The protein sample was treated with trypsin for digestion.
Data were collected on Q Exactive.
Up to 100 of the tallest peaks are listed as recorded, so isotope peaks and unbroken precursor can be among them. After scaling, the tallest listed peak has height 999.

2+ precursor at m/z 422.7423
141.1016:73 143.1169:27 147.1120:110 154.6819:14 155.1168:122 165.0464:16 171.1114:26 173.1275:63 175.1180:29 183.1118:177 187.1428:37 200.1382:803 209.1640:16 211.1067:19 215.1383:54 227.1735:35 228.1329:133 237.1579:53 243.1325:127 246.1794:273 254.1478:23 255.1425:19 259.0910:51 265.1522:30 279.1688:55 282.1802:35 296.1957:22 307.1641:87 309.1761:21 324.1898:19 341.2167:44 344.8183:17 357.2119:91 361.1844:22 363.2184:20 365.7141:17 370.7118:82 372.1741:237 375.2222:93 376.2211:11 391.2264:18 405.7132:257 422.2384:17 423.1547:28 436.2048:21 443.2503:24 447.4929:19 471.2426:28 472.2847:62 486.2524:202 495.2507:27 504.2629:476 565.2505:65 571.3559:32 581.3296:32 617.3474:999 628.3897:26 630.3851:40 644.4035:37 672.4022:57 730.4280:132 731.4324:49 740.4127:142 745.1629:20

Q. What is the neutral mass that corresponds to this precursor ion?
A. First m/z − 1.00728, then × 2: 843.470 Da.

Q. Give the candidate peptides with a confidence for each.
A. NLLEEVK, 99%

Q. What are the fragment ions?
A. 147.1120 (y1); 200.1382 (a2); 211.1067 (b2-NH3); 215.1383 (internal-LE-CO); 227.1735 (internal-LL); 228.1329 (b2); 243.1325 (internal-LE); 246.1794 (y2); 259.0910 (internal-EE); 309.1761 (y5^2); 324.1898 (b3-NH3); 341.2167 (b3); 357.2119 (y3-H2O); 365.7141 (y6^2); 372.1741 (internal-LEE); 375.2222 (y3); 471.2426 (internal-LEEV); 486.2524 (y4-H2O); 504.2629 (y4); 617.3474 (y5); 730.4280 (y6); 731.4324 (y6 isotope)

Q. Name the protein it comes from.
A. Methylenetetrahydrofolate reductase (NADH) 2 (MTHFR2, O80585), residues 563 to 569; the same sequence is also encoded elsewhere (other genes: 3).